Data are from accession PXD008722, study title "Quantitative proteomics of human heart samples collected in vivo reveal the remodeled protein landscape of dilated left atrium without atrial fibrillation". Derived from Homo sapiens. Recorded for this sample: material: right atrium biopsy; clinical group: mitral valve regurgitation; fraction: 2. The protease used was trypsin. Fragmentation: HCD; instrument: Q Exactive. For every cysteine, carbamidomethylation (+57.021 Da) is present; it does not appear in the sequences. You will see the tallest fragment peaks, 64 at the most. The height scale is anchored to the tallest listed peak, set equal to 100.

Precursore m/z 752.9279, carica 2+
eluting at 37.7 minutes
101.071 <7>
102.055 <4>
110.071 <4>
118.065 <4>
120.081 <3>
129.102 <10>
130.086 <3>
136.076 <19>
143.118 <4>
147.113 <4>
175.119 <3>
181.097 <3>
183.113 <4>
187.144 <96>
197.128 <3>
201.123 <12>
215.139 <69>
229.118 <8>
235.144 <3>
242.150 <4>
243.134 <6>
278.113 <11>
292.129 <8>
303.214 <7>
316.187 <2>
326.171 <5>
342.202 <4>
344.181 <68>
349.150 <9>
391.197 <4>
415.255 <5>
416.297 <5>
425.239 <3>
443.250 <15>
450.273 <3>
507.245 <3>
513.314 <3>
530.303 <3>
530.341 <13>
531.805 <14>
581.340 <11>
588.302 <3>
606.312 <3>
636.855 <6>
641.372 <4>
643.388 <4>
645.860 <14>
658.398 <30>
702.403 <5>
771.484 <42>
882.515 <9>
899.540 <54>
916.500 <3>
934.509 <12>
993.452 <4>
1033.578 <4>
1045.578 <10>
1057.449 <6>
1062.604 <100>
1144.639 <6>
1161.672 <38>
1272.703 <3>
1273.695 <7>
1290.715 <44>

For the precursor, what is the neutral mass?
Computed: 1503.841 Da. Method: (m/z − 1.00728) × 2.

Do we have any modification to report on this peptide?
No, none.

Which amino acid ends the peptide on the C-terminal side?
K, lysine.

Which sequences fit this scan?
TLEVYQLQNLRK
Probability correct: 0.99
Close rivals: none in contention

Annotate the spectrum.
1062.60: y8, 187.14: a2, 215.14: b2, 344.18: b3, 899.54: y7, 1290.72: y10, 771.48: y6, 1161.67: y9, 658.40: y5, 136.08: imm(Y), 443.25: b4, 645.86: y10²⁺, 531.81: y8²⁺, 530.34: y4, 201.12: int EV-CO, 581.34: y9²⁺, 129.10: y1-H2O, 1045.58: y8-NH3, 882.52: y7-NH3, 229.12: int EV, 292.13: int YQ, 303.21: y2, 101.07: imm(Q), 1273.70: y10-NH3, 243.13: int LE, 636.86: y10-H2O²⁺, 1144.64: y9-NH3, 415.26: a4, 326.17: b3-H2O, 416.30: y3, 702.40: y11²⁺, 641.37: y5-NH3, 242.15: int QL, 147.11: y1, 391.20: int VYQ, 102.06: imm(E), 342.20: int LEV, 1272.70: y10-H2O, 425.24: b4-H2O, 606.31: b5, 588.30: b5-H2O, 450.27: y7²⁺, 197.13: b2-H2O, 513.31: y4-NH3, 130.09: y1-NH3, 316.19: a3